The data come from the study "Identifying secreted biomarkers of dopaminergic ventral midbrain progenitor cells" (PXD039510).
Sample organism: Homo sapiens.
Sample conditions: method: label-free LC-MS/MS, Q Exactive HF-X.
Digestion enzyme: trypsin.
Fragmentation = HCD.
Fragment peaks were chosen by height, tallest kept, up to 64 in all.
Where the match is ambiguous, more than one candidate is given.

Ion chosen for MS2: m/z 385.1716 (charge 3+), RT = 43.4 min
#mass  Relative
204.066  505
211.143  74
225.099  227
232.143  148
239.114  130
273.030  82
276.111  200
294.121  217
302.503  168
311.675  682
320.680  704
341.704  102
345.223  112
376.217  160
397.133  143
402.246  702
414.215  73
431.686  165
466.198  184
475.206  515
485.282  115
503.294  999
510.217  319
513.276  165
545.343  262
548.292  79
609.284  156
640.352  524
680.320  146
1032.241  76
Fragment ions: y2 +C[+119.0041]R at 397.133, y3 +I at 510.217, y4 +V at 609.284, y5 +A at 680.320
Peptide call: SDDGVAVIC[+119.0041]R, probability 30%